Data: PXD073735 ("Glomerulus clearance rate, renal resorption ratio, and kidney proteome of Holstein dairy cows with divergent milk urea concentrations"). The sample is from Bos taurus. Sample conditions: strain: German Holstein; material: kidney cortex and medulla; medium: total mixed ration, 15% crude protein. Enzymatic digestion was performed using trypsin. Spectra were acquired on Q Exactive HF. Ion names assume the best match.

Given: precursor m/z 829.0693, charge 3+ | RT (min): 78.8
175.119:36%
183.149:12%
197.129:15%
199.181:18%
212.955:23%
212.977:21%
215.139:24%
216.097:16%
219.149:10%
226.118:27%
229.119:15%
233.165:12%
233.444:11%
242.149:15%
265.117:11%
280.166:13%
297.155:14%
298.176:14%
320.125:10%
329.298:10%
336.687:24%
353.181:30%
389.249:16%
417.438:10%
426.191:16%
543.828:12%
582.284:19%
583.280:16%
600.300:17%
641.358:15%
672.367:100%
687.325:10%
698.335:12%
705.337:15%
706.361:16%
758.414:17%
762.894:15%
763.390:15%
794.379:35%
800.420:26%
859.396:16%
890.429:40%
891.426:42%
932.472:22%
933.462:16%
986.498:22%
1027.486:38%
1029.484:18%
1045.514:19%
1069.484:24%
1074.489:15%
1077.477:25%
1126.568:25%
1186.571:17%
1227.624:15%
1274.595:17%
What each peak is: 175.119: y1 +R; 389.249: y3 +TL; 672.367: y6 +PGE; 336.687: y6++; 800.420: y7 +Q; 986.498: y8 +W; 1186.571: y10 +AE; 706.361: y12++ +PQ; 762.894: y13++ +L; 1074.489: b9; 1027.486: y17-H2O++; 297.155: internal PQA; 763.390: y13++ iso1
Peptide: LGDQDVWM[+15.9949]LPQAEWQPGETLR
Confidence: 0.90
Lower-ranked matches: n/a
Mass error: +4.7 ppm; Share of listed intensity explained: 31%; Bond coverage: 8 of 20; From protein: Large ribosomal subunit protein mL46 (MRPL46, Q3SZ22); Protein's organism: Bos taurus; Order taken from the database: L1-M8, P10-Q11, A12-E13, P16-E18, T19-L20